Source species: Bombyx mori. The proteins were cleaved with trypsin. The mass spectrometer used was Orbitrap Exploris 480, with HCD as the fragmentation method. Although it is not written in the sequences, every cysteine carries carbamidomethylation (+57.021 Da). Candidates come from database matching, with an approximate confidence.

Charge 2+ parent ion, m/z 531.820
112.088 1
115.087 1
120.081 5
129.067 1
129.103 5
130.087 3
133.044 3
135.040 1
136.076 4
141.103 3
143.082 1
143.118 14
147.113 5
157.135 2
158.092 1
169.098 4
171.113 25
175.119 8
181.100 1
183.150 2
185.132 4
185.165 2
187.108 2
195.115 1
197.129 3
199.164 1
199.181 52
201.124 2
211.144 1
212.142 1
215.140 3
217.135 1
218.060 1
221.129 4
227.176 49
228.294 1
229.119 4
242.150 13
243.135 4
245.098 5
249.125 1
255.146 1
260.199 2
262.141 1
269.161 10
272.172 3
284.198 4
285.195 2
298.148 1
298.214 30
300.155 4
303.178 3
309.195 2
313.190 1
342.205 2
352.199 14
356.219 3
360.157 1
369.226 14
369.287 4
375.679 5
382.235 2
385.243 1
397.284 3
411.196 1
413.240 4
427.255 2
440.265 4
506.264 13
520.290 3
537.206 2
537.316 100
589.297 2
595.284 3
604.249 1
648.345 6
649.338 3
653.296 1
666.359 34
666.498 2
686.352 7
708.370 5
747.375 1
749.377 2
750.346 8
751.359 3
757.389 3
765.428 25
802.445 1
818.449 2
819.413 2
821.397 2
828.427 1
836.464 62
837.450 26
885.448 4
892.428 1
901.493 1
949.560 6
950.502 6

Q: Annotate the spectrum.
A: 175.119 = y1 +R, 272.172 = y2 +P, 369.226 = y3 +P, 440.265 = y4 +A, 537.316 = y5 +P, 269.161 = y5++, 666.359 = y6 +E, 765.428 = y7 +V, 836.464 = y8 +A, 227.176 = b2 +LL, 298.214 = b3 +A, 397.284 = b4 +V, 158.092 = y1-NH3, 255.146 = y2-NH3, 352.199 = y3-NH3, 520.290 = y5-NH3, 648.345 = y6-H2O, 649.338 = y6-NH3, 818.449 = y8-H2O, 199.181 = a2, 369.287 = a4, 141.103 = int(PA-CO), 143.118 = int(AV-CO), 169.098 = int(PA), 171.113 = int(AV), 195.115 = int(PP), 201.124 = int(VE-CO), 229.119 = int(VE), 284.198 = int(LAV), 300.155 = int(AVE), 413.240 = int(LAVE), 112.088 = immonium R-NH3

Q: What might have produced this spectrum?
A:
1. LLAVEPAPPR [0.99]

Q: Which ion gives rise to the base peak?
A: The peak at m/z 537.316 comes from y5, that is, the last 5 residues (PAPPR), charge 1+.

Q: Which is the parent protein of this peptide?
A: Methenyltetrahydrofolate synthase domain-containing protein (A0A8R2AK25), residues 448 to 457.

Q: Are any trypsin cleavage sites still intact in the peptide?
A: No missed sites.